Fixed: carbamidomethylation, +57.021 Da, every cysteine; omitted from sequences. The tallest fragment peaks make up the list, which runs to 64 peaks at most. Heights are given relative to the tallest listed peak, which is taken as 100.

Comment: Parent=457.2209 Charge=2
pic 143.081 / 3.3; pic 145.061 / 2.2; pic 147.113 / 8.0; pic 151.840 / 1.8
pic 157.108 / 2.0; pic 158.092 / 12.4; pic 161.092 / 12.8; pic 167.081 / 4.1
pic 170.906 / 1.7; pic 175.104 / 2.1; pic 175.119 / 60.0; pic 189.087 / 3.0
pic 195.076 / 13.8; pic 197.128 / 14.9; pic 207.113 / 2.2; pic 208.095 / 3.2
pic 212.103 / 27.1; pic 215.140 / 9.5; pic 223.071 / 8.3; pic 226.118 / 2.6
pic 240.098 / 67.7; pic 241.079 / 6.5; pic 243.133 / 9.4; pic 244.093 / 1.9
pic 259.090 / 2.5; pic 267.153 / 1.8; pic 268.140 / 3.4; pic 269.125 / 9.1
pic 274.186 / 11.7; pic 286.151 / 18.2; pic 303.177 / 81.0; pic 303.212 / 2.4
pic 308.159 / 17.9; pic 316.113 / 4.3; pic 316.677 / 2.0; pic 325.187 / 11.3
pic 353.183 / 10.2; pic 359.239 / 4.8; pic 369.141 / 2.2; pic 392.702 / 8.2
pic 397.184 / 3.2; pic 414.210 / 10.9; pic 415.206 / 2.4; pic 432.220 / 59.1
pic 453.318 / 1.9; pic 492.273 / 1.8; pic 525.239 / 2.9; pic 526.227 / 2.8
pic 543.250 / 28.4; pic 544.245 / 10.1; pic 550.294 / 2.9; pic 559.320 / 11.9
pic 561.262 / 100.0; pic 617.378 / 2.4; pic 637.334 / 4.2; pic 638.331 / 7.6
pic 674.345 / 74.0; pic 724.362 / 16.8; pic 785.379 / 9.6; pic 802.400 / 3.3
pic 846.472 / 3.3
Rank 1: (pyro)-QQIEEQR, probability 99%
Formula: C37H60N12O15
Precursor mass error: -3.1 ppm
Explained intensity: 75%
Cleavages seen: 6 of 6
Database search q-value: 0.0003
Order not shown by the fragments: none
Fragment annotation: 157.108 (y1-H2O), 158.092 (y1-NH3), 175.119 (y1), 212.103 (a2), 215.140 (int(IE-CO)), 223.071 (b2-NH3), 240.098 (b2), 241.079 (int(EE-H2O)), 243.133 (int(IE)), 259.090 (int(EE)), 286.151 (y2-NH3), 303.177 (y2), 325.187 (a3), 353.183 (b3), 392.702 (y6-H2O++), 414.210 (y3-H2O), 432.220 (y3), 543.250 (y4-H2O), 561.262 (y4), 674.345 (y5), 785.379 (y6-NH3), 802.400 (y6)

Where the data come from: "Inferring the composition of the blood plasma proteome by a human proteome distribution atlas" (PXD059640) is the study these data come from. The biological source of the sample is Homo sapiens. The study builds a proteome atlas of 18 human organs and 8 abundant blood cell types to infer which organs and cells contribute proteins to blood plasma, and applies organ-enriched protein panels to plasma from patient cohorts such as sepsis, pancreatitis and myocardial injury. These runs are gel-slice fractions of an erythrocyte lysate from a healthy donor. The protein sample was treated with trypsin for digestion. Recorded with HCD fragmentation (instrument: Q Exactive).